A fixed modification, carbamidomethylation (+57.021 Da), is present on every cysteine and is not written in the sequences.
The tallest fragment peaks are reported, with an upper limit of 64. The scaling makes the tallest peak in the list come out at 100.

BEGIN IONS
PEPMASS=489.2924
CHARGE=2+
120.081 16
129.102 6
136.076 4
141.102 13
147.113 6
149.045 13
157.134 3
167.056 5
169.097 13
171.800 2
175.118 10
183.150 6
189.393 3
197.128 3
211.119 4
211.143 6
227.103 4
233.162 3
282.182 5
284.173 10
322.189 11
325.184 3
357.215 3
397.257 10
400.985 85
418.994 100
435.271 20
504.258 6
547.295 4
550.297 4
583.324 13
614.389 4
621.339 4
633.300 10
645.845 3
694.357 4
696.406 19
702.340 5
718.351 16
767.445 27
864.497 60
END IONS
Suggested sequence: LPALADLHK [high, 99%]
PTMs: none
Molecular formula: C45H76N12O12
Calculated mass: 976.5706 Da
Matched intensity: 30%
Cleavages seen: 7 of 8
From protein: Nuclear pore complex protein Nup133 (LOC113492995, A0A7E5VE26)
Precursor neutral mass: 976.570 Da
Specificity: one end was not made by the enzyme
Fragment matches:
m/z 129.102: y1-H2O
m/z 147.113: y1
m/z 183.150: a2
m/z 211.143: b2
m/z 282.182: b3
m/z 284.173: y2
m/z 397.257: y3
m/z 583.324: y5
m/z 696.406: y6
m/z 767.445: y7
m/z 864.497: y8

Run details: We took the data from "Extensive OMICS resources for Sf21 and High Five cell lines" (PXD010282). The study's record names Spodoptera frugiperda and Trichoplusia ni. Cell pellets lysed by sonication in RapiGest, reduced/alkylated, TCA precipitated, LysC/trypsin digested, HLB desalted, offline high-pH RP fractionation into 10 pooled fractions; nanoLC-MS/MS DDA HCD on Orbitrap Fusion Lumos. Experimental condition: strain: High Five; material: cells; extract: tryptic peptides, high pH reversed-phase prefractionated; method: MaxQuant Andromeda peak list, HCD FTMS. Cleaved with trypsin. Fragment m/z values are singly charged equivalents where a charge could be assigned, and as recorded otherwise.